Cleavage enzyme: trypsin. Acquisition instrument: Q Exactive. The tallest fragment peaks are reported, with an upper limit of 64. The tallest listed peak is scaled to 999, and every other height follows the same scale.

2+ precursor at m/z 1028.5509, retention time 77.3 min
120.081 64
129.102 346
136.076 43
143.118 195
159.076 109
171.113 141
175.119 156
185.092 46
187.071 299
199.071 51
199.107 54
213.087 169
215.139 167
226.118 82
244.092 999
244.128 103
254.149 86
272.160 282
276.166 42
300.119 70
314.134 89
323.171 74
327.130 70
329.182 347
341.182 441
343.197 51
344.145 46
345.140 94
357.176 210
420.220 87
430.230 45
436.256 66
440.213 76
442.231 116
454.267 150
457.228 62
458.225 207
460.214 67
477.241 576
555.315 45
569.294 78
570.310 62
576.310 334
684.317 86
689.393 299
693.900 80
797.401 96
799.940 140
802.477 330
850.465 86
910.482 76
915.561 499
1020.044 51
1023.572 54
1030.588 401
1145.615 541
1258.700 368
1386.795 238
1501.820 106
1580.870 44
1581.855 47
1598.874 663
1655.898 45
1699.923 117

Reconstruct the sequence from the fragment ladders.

The precursor sits at m/z 1028.5509 with charge 2+, so the neutral mass is 2055.087 Da.

y-ion series, C-terminus onward, starting at 19.018 (water plus a proton):
y1 175.119: +156.101 = R
y2 276.166: +101.047 = T
y4 420.220: +144.054 = possibly G + S
y5 477.241: +57.021 = G
y6 576.310: +99.069 = V
y7 689.393: +113.083 = L/I
y8 802.477: +113.084 = L/I
y9 915.561: +113.084 = L/I
y10 1030.588: +115.027 = D
y11 1145.615: +115.027 = D
y12 1258.700: +113.085 = L/I
y13 1386.795: +128.095 = K
y14 1501.820: +115.025 = D
y15 1598.874: +97.054 = P
y16 1699.923: +101.049 = T
Difference between MH+ and the last y ion: 356.17 = residues not identified by this step

The b series is read from the N-terminus and starts from a proton (1.007):
b? 187.071: +186.064 = possibly W, or A + D, or E + G
b? 244.092: +57.021 = G
b? 357.176: +113.084 = L/I
b? 458.225: +101.049 = T

These singly charged ions give only part of the sequence: [gap 186.064]GLTPDKLDDLLLVG[gap 144.054]TR. L is written for L/I.

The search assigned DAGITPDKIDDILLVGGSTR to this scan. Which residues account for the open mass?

Gap 186.064 -> DA (186.064)
Gap 144.054 -> GS (144.053)
Whole peptide: calculated 2055.085 Da, measured 2055.087.

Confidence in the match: 99%
Annotation: internal GI-28 at 143.118; a(2) at 159.076; internal GI at 171.113; y(1) at 175.119; internal PD-28 at 185.092; b(2) at 187.071; internal TP at 199.107; internal PD at 213.087; internal IT at 215.139; b(3) at 244.092; internal DK at 244.128; internal GIT-18 at 254.149; internal GIT at 272.160; y(2) at 276.166; internal TPD at 314.134; a(4) at 329.182; internal PDK at 341.182; internal AGIT at 343.197; internal IDD at 344.145; b(4) at 357.176; y(4) at 420.220; a(5) at 430.230; b(5)-18 at 440.213; internal TPDK at 442.231; internal PDKI at 454.267; internal IDDI at 457.228; b(5) at 458.225; y(5)-17 at 460.214; y(5) at 477.241; internal PDKID at 569.294; y(6) at 576.310; internal PDKIDD at 684.317; y(7) at 689.393; y(13)^2 at 693.900; y(15)^2 at 799.940; y(8) at 802.477; y(16)^2 at 850.465; y(9) at 915.561; prec-17^2 at 1020.044; y(10) at 1030.588; y(11) at 1145.615; y(12) at 1258.700; y(13) at 1386.795; y(14) at 1501.820; y(15)-18 at 1580.870; y(15)-17 at 1581.855; y(15) at 1598.874; y(16) at 1699.923